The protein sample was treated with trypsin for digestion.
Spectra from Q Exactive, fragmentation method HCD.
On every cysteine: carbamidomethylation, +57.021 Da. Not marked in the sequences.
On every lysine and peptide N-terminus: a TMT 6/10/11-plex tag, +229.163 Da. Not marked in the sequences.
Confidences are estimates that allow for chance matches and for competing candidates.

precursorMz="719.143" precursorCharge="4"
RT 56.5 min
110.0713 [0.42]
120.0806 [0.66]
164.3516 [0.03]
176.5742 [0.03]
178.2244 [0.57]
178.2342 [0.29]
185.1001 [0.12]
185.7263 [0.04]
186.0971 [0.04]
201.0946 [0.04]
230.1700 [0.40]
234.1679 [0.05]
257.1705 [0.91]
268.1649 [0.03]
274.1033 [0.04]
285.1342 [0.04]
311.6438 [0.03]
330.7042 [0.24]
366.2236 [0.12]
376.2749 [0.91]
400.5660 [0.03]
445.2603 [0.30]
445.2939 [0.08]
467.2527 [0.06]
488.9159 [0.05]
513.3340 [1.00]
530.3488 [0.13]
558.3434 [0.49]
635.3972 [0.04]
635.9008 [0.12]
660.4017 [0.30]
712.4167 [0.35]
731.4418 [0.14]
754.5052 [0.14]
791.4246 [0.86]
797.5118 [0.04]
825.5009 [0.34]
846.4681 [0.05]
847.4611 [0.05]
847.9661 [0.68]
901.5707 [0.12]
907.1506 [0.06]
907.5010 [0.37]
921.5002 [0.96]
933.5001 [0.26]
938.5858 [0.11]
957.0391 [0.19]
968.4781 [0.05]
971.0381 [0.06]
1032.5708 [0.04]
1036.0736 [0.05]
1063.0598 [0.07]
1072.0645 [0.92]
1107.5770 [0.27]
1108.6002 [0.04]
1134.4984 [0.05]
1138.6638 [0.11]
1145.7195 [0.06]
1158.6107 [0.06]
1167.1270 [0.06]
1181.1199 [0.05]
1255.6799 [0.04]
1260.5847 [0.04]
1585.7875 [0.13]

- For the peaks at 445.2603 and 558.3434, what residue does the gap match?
  That is a gap of 113.0831, so it matches leucine or isoleucine (L/I) (residue mass 113.0841).

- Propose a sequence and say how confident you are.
  - SQLPGIIAEGRDDLFVSDAFHK, very high

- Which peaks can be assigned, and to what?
  immonium H: 110.0713
immonium F: 120.0806
cleaved tag: 230.1700
y2++: 257.1705
internal LPG: 268.1649
internal SDA: 274.1033
internal FH: 285.1342
y3++: 330.7042
y4++: 366.2236
y1: 376.2749
b2: 445.2603
y6++: 467.2527
y2: 513.3340
a3: 530.3488
b3: 558.3434
y3: 660.4017
b5: 712.4167
y4: 731.4418
b13++: 791.4246
a6: 797.5118
b6: 825.5009
y5: 846.4681
b14++: 847.9661
b15++: 921.5002
y6: 933.5001
b7: 938.5858
b16++: 971.0381
y7: 1032.5708
b18-H2O++: 1063.0598
b18++: 1072.0645
b19++: 1107.5770
b9: 1138.6638
y19++: 1158.6107
b20++: 1181.1199

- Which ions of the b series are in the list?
  b2, b3, b5, b6, b7, b9, b13, b14, b15, b16, b18, b19 and b20.

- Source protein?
  Antithrombin-III (rCG_45963, A6ID68), residues 350 to 371; the same sequence is also encoded elsewhere (other genes: 1).